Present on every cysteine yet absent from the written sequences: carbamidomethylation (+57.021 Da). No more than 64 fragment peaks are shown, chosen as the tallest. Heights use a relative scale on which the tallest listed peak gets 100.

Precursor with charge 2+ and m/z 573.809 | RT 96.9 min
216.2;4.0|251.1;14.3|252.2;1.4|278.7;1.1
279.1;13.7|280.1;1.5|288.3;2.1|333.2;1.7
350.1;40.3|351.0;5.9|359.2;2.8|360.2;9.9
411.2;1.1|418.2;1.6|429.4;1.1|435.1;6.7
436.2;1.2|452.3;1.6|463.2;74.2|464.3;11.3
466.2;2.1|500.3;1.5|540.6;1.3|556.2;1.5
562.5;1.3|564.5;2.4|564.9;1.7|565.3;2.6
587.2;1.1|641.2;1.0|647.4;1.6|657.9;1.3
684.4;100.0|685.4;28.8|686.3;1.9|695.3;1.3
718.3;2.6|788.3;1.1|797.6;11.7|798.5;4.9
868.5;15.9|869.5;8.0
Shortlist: {"DYALPDLALR": 0.99}
Formula: C52H83N13O16
Calculated monoisotopic mass: 1145.6081 Da
Bonds covered: 5 of 9
Source protein: Peptidase M14 domain-containing protein (AB1Y20_000392, A0AB34K5Q5)
Protein positions: 83-92
Species: Prymnesium parvum
Precursor neutral mass: 1145.603 Da
Residues whose order the peaks leave open: D1-Y2, P5-L7, L9-R10
Marked peaks: y2 at 288.3 | y3 at 359.2 | y6 at 684.4 | y7 at 797.6 | y8 at 868.5 | b2 at 279.1 | b3 at 350.1 | b4 at 463.2 | a2 at 251.1 | b3 M+1 at 351.0 | b4 M+1 at 464.3 | y6 M+1 at 685.4 | y7 M+1 at 798.5 | y8 M+1 at 869.5

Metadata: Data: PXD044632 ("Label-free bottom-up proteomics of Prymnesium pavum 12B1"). organism=Prymnesium parvum. The sample: strain: 12B1; material: lyophilized cell pellet; extract: tryptic peptides (urea/SDS lysate). The digest was prepared with trypsin. The instrument in this experiment was Orbitrap Fusion; ions were fragmented by CID. Expect fragment mass errors of up to 0.5 m/z.